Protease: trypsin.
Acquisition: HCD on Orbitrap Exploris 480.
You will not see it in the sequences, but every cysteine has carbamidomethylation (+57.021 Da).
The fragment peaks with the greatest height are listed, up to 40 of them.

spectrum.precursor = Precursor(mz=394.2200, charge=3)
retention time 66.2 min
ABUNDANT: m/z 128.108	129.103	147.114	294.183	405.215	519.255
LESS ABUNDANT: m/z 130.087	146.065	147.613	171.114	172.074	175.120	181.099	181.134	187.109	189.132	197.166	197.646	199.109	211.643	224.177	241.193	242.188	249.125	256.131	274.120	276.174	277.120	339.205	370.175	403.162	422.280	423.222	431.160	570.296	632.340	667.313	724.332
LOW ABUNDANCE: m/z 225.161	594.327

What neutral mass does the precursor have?
1179.638 Da, the result of (m/z minus 1.00728) times 3.

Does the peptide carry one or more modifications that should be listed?
No, there is none to report.

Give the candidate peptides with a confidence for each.
#1 KLPTGNFEFK (0.99)

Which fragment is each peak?
y1-H2O (129.103) | y2 (294.183) | y1 (147.114) | y3-H2O (405.215) | y1-NH3 (130.087) | b2 (242.188) | y4 (570.296) | y6-NH3 (724.332) | internal PTGN (370.175) | b2-H2O (224.177) | y3 (423.222) | y2-H2O (276.174) | internal PTG (256.131) | b4-H2O (422.280) | y5-NH3 (667.313) | b4-H2O++ (211.643) | b6-NH3 (594.327) | b2-NH3 (225.161)

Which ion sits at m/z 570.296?
You are looking at y4 at m/z 570.296, which corresponds to the last 4 residues (FEFK), charge 1+.

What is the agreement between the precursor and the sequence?
Expected m/z 394.2169; deviation +7.9 ppm.

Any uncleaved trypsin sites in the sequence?
1 skipped, after K1.

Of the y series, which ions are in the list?
y1, y2, y3 and y4.